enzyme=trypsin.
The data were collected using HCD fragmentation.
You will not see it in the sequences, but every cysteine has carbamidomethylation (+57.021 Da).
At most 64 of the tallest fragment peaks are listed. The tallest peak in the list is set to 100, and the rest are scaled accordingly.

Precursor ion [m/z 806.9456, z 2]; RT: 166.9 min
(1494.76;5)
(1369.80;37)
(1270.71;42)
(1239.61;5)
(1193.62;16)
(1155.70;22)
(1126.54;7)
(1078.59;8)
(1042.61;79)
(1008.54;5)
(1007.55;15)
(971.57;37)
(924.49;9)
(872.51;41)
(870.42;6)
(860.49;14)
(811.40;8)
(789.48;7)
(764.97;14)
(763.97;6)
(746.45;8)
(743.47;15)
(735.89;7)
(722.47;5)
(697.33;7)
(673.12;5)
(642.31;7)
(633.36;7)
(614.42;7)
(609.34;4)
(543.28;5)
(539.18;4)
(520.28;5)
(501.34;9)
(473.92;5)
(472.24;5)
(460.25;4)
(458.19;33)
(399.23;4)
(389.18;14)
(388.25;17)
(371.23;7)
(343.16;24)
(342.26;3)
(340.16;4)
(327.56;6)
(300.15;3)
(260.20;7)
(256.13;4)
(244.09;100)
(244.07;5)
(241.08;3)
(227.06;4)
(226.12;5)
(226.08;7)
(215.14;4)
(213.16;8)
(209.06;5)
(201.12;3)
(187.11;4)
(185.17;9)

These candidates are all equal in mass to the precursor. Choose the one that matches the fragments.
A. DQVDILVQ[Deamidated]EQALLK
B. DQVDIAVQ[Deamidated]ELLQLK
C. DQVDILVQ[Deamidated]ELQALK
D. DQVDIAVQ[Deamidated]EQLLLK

B (DQVDIAVQ[Deamidated]ELLQLK). Ion types: b and y; matched: 8 for A, 16 for B, 8 for C and 14 for D.

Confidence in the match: confident, 99%
Explained peaks: [(226.08, "b2-H2O+"), (227.06, "b2-NH3+"), (244.09, "b2+"), (260.20, "y2+"), (300.15, "int DIA"), (343.16, "b3+"), (371.23, "y3-NH3+"), (388.25, "y3+"), (399.23, "int VDIA"), (458.19, "b4+"), (501.34, "y4+"), (614.42, "y5+"), (642.31, "b6+"), (743.47, "y6+"), (870.42, "b8+"), (872.51, "y7+"), (971.57, "y8+"), (1042.61, "y9+"), (1155.70, "y10+"), (1270.71, "y11+"), (1369.80, "y12+")]